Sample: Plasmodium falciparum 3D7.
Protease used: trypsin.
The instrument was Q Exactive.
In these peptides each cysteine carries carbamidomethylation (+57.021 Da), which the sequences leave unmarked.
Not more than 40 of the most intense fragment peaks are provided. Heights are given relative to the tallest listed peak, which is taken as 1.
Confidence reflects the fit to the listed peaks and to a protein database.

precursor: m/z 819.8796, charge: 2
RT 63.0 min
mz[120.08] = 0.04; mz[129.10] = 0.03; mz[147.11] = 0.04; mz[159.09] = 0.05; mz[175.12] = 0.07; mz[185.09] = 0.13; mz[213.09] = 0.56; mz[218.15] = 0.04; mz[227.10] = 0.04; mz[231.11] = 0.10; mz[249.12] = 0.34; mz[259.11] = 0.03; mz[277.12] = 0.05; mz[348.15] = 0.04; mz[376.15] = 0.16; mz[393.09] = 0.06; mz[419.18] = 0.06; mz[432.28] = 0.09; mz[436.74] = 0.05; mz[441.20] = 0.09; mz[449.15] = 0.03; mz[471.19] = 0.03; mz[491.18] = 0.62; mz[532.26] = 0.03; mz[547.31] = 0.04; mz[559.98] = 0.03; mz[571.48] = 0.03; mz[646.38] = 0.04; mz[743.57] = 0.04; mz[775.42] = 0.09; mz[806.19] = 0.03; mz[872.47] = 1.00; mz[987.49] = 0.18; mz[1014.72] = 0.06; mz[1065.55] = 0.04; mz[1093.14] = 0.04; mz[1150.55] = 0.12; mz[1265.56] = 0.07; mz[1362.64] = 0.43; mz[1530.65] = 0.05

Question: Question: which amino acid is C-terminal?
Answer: Lysine, written K.

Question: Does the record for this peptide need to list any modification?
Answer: No.

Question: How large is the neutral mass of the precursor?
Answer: The neutral mass is 1637.745 Da, from (m/z − 1.00728) × 2.

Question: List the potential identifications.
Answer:
1. EFPDYDPEVDTLAK, confident, 99%

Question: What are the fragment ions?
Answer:
ion	m/z
imm(F)	120.08
y(1)-H2O	129.10
y(1)	147.11
int(PD-CO)	185.09
int(PD)	213.09
y(2)	218.15
int(PE)	227.10
a(2)	249.12
b(2)-H2O	259.11
b(2)	277.12
int(PDY)	376.15
y(4)	432.28
y(8)²⁺	436.74
int(DPEV)	441.20
b(4)-H2O	471.19
int(PDYD)	491.18
y(5)	547.31
y(6)	646.38
y(7)	775.42
y(8)	872.47
y(9)	987.49
y(10)	1150.55
y(12)	1362.64

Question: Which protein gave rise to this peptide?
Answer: 1-acyl-sn-glycerol-3-phosphate acyltransferase, putative (PF3D7_1444300, Q8IL28), residues 269 to 282.

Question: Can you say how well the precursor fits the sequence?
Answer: Expected m/z 819.8803; deviation -0.9 ppm.

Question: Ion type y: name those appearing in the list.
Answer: y1, y2, y4, y5, y6, y7, y8, y9, y10 and y12.

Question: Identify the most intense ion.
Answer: Assignment for m/z 872.47: y(8), i.e. the last 8 residues (PEVDTLAK), charge 1+.